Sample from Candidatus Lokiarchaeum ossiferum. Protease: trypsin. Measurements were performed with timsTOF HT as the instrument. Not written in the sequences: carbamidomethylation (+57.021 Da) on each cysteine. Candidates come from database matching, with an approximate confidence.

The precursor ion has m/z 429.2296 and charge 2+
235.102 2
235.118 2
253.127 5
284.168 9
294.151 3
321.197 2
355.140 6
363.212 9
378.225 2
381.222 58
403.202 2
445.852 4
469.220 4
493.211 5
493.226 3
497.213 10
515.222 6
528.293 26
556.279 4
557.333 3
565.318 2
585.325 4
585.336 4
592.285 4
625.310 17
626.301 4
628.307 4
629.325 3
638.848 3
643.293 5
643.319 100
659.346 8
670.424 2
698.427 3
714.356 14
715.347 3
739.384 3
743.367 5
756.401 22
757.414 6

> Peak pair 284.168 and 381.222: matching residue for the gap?
Peak-to-peak difference 97.054; matches proline (P), residue mass 97.053.

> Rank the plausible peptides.
1) TLDFPHK	firm

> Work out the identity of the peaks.
235.118 int. PH | 284.168 y2 | 363.212 y3-18 | 381.222 y3 | 497.213 int. DFPH | 528.293 y4 | 556.279 b5-18 | 625.310 y5-18 | 643.319 y5 | 739.384 y6-17 | 756.401 y6